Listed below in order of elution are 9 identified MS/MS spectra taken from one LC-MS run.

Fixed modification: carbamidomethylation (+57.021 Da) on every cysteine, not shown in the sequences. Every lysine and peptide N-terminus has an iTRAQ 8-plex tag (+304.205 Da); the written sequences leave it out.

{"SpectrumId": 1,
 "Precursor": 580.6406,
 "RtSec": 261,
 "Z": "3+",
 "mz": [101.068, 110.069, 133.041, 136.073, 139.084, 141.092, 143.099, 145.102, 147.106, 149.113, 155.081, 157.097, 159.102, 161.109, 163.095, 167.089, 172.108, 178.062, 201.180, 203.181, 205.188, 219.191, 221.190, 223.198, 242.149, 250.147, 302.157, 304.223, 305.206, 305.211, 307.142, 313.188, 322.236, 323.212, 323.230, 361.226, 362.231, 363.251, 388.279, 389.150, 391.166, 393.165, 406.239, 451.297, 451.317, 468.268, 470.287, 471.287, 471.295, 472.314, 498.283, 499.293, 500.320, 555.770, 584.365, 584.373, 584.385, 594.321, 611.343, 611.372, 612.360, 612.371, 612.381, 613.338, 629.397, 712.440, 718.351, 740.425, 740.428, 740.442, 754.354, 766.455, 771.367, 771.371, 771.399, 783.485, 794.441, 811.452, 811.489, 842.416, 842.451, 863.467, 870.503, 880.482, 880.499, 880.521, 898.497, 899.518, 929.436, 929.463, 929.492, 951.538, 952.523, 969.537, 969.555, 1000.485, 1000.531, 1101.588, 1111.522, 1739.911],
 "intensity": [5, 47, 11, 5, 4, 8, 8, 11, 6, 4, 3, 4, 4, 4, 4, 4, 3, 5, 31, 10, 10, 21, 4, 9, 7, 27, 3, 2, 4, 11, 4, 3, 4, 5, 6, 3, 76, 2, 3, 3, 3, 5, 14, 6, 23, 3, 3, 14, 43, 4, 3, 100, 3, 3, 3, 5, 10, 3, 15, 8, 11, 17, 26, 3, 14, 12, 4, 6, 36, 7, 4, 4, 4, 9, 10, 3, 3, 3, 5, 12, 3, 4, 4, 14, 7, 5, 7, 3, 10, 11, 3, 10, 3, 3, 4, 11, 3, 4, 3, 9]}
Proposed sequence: GHLQASACCK (confident)
Molecular formula: C58[13C]14H122N22[15N]2O21S2
Precursor mass error: -3.9 ppm
Explained intensity: 54%
Cleavages seen: 9 of 9
Fragment annotation:
- H immonium, 110.069
- C(cam) immonium, 133.041
- internal LQ, 242.149
- b(2)++, 250.147
- cleaved tag, 305.211
- internal LQA, 313.188
- b(1), 362.231
- b(5)++, 406.239
- y(1), 451.317
- a(2), 471.295
- b(2), 499.293
- y(7)-H2O++, 555.770
- a(3), 584.385
- y(2)-NH3, 594.321
- y(2), 611.343
- b(3), 612.381
- a(4), 712.440
- b(4), 740.442
- y(3)-NH3, 754.354
- y(3), 771.371
- b(5)-NH3, 794.441
- y(4), 842.416
- a(6), 870.503
- b(6)-H2O, 880.499
- b(6), 898.497
- y(5), 929.436
- b(7)-H2O, 951.538
- b(7)-NH3, 952.523
- b(7), 969.537
- y(6), 1000.485
- y(7)-NH3, 1111.522
- p, 1739.911

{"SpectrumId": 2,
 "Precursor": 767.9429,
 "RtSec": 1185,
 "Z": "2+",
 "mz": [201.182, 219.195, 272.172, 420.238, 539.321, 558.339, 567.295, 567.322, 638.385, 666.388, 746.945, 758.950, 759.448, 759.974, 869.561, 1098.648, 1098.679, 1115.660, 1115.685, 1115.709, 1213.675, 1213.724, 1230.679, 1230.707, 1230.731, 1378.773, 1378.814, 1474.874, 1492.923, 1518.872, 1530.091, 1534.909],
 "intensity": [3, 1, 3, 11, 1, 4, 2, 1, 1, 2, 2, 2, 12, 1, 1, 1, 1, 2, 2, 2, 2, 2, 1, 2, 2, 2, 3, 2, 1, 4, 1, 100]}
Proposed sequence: DFVLSLQRPR (probable)
Molecular formula: C62[13C]7H115N20[15N]O18
Precursor mass error: -14.4 ppm
Explained intensity: 76%
Cleavages seen: 2 of 9
Fragment annotation:
- y(2), 272.172
- b(1), 420.238
- a(2), 539.321
- y(9)++, 558.339
- a(3), 638.385
- p-H2O++, 758.950
- p-NH3++, 759.448
- y(9)-NH3, 1098.648
- y(9), 1115.660
- p, 1534.909

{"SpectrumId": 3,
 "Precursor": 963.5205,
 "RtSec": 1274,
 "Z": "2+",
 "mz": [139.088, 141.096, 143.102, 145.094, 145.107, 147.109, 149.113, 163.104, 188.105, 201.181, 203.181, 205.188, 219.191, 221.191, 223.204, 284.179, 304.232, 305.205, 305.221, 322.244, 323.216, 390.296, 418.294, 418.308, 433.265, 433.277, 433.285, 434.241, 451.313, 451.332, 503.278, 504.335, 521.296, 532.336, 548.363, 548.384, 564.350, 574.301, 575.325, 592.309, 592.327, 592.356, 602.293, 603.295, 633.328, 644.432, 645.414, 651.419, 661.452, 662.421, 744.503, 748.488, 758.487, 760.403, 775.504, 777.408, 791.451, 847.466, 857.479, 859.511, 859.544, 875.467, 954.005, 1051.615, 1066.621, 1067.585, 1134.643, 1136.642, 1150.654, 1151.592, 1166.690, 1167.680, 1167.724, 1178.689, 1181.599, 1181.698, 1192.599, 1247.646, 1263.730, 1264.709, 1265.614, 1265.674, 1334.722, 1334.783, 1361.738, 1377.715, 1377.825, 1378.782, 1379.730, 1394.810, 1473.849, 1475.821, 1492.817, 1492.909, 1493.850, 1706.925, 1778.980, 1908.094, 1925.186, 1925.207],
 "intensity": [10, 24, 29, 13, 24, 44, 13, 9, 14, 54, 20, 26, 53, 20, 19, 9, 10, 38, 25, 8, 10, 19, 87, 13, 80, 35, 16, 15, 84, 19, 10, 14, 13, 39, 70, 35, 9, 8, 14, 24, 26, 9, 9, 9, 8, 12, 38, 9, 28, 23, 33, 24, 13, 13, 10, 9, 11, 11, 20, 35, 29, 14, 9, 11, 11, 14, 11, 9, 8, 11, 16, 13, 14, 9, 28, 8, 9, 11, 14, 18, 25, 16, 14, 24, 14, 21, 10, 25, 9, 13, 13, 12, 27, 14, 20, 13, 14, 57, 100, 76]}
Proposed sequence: ESAPSVFENPIK (probable)
Molecular formula: C73[13C]14H140N20[15N]2O26
Precursor mass error: -23.6 ppm
Explained intensity: 15%
Cleavages seen: 7 of 11
Fragment annotation:
- y(1), 451.313
- b(2)-H2O, 503.278
- b(2), 521.296
- b(3), 592.327
- y(3)-NH3, 644.432
- y(3), 661.452
- y(4), 775.504
- b(6)-H2O, 857.479
- b(6), 875.467
- y(6), 1051.615
- b(8), 1151.592
- b(9), 1265.614
- y(9), 1334.783
- y(11)-NH3, 1475.821
- y(11), 1492.817

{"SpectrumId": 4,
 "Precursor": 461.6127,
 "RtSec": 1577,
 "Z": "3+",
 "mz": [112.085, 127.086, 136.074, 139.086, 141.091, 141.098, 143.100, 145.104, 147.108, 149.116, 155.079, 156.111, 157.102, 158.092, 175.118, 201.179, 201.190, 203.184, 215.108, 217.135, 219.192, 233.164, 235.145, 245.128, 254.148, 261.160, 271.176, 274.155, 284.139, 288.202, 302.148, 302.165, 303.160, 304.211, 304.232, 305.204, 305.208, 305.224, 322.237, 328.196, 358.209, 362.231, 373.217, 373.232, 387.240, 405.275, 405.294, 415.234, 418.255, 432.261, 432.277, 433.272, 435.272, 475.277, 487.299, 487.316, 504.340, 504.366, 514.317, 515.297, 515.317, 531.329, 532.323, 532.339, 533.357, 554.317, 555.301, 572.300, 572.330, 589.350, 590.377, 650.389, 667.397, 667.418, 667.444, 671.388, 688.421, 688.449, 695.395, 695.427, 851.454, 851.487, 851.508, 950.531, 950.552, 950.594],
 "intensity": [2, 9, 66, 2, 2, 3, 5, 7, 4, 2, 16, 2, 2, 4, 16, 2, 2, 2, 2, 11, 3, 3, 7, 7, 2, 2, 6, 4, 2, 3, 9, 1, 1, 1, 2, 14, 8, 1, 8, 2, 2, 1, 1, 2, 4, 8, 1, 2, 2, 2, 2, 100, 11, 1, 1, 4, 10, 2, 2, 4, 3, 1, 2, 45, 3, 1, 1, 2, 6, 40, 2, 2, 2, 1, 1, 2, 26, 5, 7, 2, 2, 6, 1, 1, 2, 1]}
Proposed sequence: QVYVGPFLR (confident)
Molecular formula: C59[13C]7H103N16[15N]O15
Precursor mass error: +10.0 ppm
Explained intensity: 71%
Cleavages seen: 8 of 8
Fragment annotation:
- R-NH3 immonium, 112.085
- Y immonium, 136.074
- y(1)-NH3, 158.092
- y(1), 175.118
- internal PF-CO, 217.135
- internal FL-CO, 233.164
- internal PF, 245.128
- internal VGP, 254.148
- internal FL, 261.160
- y(2)-NH3, 271.176
- y(2), 288.202
- internal GPF, 302.148
- a(1), 405.275
- internal GPFL, 415.234
- b(1), 433.272
- y(3), 435.272
- a(2), 504.340
- y(4)-H2O, 514.317
- y(4)-NH3, 515.297
- b(2)-NH3, 515.317
- y(4), 532.323
- b(2), 532.339
- y(5)-NH3, 572.330
- y(5), 589.350
- a(3), 667.418
- y(6)-NH3, 671.388
- y(6), 688.421
- b(3), 695.395
- b(5), 851.487
- y(8), 950.552

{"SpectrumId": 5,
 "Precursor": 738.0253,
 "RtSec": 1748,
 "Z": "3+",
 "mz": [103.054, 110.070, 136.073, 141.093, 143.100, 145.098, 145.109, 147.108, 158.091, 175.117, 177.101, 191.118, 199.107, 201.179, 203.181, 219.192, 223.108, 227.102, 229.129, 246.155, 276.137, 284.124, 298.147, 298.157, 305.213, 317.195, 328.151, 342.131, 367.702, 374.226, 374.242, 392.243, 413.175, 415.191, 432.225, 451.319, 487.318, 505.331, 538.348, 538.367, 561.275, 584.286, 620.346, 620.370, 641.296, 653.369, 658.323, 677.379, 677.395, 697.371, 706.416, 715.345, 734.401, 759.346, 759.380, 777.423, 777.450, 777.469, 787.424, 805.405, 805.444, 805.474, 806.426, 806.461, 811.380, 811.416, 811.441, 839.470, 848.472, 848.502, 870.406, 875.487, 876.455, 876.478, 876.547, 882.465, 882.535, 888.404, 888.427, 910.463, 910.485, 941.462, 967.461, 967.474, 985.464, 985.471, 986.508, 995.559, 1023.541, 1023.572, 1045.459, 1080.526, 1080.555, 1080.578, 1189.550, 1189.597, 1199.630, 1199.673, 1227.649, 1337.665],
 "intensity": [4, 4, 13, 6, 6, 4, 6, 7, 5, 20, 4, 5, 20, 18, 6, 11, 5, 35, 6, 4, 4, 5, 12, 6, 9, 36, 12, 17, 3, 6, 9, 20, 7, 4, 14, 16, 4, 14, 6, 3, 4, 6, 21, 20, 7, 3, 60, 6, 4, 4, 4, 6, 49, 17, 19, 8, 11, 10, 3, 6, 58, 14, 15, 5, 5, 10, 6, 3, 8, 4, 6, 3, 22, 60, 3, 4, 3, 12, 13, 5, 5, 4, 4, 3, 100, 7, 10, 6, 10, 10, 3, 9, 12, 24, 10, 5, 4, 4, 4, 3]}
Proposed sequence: SIDGGAAFGFPETPEDAAR (confident)
Molecular formula: C90[13C]7H146N25[15N]O33
Precursor mass error: -9.5 ppm
Explained intensity: 57%
Cleavages seen: 16 of 18
Fragment annotation:
- y(1)-NH3, 158.091
- y(1), 175.117
- internal TP, 199.107
- internal PE, 227.102
- y(2)-NH3, 229.129
- y(2), 246.155
- internal AFG, 276.137
- cleaved tag, 305.213
- y(3), 317.195
- internal PET, 328.151
- internal PED, 342.131
- b(1), 392.243
- y(4)-NH3, 415.191
- y(4), 432.225
- b(2)-H2O, 487.318
- b(2), 505.331
- b(3), 620.346
- y(6)-NH3, 641.296
- y(6), 658.323
- b(4), 677.379
- b(5), 734.401
- y(15)-H2O++, 759.346
- b(6)-H2O, 787.424
- b(6), 805.444
- y(8)-H2O, 870.406
- b(7), 876.478
- y(8), 888.404
- y(9)-H2O, 967.461
- y(9), 985.464
- b(8), 1023.541
- b(9), 1080.555
- y(11), 1189.550
- b(10), 1227.649

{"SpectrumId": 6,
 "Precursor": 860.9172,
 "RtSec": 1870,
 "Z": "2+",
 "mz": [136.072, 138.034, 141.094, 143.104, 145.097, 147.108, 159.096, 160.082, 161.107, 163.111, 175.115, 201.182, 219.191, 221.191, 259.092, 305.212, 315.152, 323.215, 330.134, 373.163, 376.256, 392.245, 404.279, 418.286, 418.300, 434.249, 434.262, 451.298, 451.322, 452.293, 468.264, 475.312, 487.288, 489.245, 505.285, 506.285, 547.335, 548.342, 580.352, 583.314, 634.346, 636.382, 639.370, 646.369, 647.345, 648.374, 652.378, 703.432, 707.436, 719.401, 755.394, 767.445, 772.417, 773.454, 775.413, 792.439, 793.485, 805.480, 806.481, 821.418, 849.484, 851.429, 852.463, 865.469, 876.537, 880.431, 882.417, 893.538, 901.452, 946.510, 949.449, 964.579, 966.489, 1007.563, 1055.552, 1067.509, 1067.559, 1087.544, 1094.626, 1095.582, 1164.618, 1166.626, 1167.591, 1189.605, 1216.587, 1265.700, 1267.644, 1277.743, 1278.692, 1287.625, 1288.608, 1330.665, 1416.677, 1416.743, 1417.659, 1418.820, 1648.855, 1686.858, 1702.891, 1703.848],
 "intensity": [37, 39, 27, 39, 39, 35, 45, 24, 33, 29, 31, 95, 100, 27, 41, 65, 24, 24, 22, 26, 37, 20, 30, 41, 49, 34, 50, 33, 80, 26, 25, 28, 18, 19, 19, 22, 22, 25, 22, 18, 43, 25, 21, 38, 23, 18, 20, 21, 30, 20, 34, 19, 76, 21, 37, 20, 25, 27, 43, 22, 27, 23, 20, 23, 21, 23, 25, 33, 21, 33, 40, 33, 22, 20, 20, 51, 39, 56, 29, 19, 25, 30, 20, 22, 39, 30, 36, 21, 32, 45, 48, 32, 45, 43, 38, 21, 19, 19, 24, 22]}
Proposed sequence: EAEWEPSLNWR (probable)
Molecular formula: C71[13C]7H113N20[15N]O23
Precursor mass error: -18.9 ppm
Explained intensity: 13%
Cleavages seen: 5 of 10
Fragment annotation:
- b(1), 434.249
- b(2)-H2O, 487.288
- b(2), 505.285
- b(3), 634.346
- y(6)-NH3, 755.394
- y(6), 772.417
- y(7), 901.452
- b(5), 949.449
- y(8), 1087.544
- y(9), 1216.587
- y(10), 1287.625

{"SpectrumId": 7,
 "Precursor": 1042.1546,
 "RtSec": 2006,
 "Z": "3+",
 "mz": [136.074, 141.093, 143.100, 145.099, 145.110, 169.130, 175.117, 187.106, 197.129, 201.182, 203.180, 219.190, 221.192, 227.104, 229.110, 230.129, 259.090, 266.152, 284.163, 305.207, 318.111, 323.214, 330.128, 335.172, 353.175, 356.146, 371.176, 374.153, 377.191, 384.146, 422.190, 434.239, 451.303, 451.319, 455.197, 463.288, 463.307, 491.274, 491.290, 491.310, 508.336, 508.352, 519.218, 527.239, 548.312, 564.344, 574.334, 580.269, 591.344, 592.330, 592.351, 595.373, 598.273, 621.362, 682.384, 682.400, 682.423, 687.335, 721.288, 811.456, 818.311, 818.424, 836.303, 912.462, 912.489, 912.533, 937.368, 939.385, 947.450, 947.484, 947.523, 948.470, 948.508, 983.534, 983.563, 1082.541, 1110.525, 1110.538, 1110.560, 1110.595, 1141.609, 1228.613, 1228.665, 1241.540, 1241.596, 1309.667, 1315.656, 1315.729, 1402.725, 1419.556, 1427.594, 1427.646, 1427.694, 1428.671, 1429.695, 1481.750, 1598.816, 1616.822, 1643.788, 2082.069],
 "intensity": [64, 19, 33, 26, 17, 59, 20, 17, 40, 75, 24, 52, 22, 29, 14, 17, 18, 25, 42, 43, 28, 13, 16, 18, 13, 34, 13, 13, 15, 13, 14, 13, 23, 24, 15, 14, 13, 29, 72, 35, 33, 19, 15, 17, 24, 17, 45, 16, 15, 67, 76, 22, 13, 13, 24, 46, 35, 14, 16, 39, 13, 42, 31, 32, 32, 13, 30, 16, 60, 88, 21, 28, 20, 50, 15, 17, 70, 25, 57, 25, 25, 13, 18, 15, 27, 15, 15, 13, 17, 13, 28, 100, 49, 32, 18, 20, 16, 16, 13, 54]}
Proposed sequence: WTPEEYMADVPVSSSSAATESSGK (confident)
Molecular formula: C121[13C]14H210N32[15N]2O48S
Precursor mass error: -23.9 ppm
Explained intensity: 37%
Cleavages seen: 18 of 23
Fragment annotation:
- Y immonium, 136.074
- internal PVS-H2O, 266.152
- internal PVS, 284.163
- internal MAD, 318.111
- internal PEE, 356.146
- y(1), 451.319
- b(1), 491.290
- y(2)-NH3, 491.310
- y(2), 508.336
- a(2), 564.344
- b(2)-H2O, 574.334
- b(2), 592.330
- y(3), 595.373
- y(4), 682.400
- internal PEEYMA, 721.288
- y(5), 811.456
- b(4), 818.424
- y(6), 912.489
- b(5), 947.484
- y(7), 983.534
- a(6), 1082.541
- b(6), 1110.538
- y(9), 1141.609
- y(10), 1228.613
- b(7), 1241.596
- y(11), 1315.656
- b(9), 1427.646
- y(14), 1598.816

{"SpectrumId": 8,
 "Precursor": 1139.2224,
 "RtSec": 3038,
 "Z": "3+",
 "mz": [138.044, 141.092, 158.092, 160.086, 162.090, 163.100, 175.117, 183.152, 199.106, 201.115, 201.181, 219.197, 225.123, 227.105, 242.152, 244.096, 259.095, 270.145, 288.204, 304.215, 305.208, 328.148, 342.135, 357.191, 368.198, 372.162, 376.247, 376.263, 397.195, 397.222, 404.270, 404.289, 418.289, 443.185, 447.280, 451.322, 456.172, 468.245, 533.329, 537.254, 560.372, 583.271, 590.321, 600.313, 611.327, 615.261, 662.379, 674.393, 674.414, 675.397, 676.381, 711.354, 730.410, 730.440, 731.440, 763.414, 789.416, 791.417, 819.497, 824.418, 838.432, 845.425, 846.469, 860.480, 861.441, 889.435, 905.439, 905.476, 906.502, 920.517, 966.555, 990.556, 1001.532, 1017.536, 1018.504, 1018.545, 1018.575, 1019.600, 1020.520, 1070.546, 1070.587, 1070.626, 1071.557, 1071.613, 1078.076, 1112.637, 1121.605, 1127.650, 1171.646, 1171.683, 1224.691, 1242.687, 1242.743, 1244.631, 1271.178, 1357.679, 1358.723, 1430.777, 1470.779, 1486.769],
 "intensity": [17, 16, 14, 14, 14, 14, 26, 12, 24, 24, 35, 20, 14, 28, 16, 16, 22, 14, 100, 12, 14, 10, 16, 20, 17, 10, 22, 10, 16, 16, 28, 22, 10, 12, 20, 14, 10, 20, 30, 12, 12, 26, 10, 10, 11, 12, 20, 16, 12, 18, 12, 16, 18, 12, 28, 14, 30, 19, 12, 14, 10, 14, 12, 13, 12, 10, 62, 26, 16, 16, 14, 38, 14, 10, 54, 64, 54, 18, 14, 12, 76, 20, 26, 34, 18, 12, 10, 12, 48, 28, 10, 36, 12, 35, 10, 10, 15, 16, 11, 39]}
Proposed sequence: VEEENLPELQDQLSGSTATPLADSIADLR (confident)
Molecular formula: C138[13C]7H239N38[15N]O55
Precursor mass error: -25.0 ppm
Explained intensity: 35%
Cleavages seen: 15 of 28
Fragment annotation:
- y(1)-NH3, 158.092
- y(1), 175.117
- internal ATP, 270.145
- y(2), 288.204
- b(1), 404.289
- b(2), 533.329
- b(3), 662.379
- y(6), 674.393
- y(7), 789.416
- b(4), 791.417
- b(5), 905.439
- a(6), 990.556
- b(6)-NH3, 1001.532
- b(6), 1018.545
- y(10), 1070.587
- y(21)-NH3++, 1078.076
- y(11), 1171.646
- y(12)-H2O, 1224.691
- y(12), 1242.687
- b(8), 1244.631
- y(14), 1430.777
- y(15)-NH3, 1470.779

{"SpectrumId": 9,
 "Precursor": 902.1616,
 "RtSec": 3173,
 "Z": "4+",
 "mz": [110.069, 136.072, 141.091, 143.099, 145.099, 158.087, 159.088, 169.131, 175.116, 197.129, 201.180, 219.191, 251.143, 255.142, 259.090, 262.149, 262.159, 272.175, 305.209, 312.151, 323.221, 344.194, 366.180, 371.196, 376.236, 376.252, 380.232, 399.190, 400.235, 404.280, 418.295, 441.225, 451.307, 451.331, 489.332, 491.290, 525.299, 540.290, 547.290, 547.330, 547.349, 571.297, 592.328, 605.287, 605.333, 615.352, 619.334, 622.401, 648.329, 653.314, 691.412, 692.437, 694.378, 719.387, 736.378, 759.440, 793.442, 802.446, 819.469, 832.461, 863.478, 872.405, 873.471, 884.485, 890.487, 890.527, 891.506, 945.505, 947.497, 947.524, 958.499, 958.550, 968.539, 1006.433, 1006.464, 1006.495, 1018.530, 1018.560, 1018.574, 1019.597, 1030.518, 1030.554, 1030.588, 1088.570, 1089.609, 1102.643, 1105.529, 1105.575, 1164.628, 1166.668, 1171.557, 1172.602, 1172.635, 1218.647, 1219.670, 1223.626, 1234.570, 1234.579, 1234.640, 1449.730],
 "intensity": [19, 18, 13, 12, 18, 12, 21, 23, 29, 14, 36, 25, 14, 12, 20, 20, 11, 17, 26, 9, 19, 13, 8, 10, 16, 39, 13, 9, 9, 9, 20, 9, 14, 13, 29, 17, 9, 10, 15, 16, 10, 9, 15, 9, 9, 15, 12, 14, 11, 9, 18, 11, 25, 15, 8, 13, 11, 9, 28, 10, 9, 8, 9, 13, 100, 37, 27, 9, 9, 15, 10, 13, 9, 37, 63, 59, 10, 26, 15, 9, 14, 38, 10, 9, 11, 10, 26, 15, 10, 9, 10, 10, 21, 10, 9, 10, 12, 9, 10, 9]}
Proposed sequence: AIGDDDDVEASSATLMETEEGFQPVFFQPR (probable)
Molecular formula: C150[13C]7H237N38[15N]O56S
Precursor mass error: -18.0 ppm
Explained intensity: 26%
Cleavages seen: 13 of 29
Fragment annotation:
- y(1), 175.116
- y(2)-NH3, 255.142
- y(2), 272.175
- internal PVF, 344.194
- b(1), 376.252
- y(3), 400.235
- b(2), 489.332
- y(4), 547.290
- y(5), 694.378
- y(6), 793.442
- y(7)-NH3, 873.471
- y(7), 890.487
- b(7), 1006.464
- y(8), 1018.560
- b(8), 1105.529
- b(9), 1234.570
Probable co-eluting peptide: WTVQQAAELSIAAPTIAASLDSR (3+), giving y(2) 262.149, y(6) 648.329, b(3) 691.412, b(4) 819.469, b(5) 947.524, y(10) 1030.554, y(12) 1172.635, b(8) 1218.647

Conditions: Species: Arachis hypogaea. Recorded for this sample: run type: fraction series; material: shell; extract: high-pH reversed-phase peptide fraction; itraq channels: mixed treatment conditions. Protein cleavage by trypsin. Analysis was carried out on TripleTOF 5600.